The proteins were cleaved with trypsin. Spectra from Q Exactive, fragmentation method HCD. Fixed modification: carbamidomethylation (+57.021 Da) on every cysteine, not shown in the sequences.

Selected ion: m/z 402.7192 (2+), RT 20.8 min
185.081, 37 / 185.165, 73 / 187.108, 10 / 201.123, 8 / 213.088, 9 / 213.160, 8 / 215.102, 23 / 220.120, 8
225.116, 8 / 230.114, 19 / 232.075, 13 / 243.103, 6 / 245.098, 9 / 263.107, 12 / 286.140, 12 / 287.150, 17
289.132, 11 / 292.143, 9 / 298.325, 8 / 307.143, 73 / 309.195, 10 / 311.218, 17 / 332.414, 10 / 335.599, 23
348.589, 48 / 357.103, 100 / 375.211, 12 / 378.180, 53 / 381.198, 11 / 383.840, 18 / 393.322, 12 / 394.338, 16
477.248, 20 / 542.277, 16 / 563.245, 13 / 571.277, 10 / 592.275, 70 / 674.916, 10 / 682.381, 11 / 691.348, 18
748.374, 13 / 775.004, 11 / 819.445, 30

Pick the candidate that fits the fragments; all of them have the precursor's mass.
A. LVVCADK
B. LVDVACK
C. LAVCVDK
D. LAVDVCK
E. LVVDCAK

Option: B; peptide: LVDVACK. Count the b and y ions that match: 3 for A, 6 for B, 1 for C, 2 for D and 4 for E.

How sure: almost certain, 98%
Annotated peaks: 307.143 = y2, 378.180 = y3, 477.248 = y4, 592.275 = y5, 691.348 = y6, 213.160 = b2, 289.132 = y2-H2O, 185.165 = a2, 286.140 = DVA internal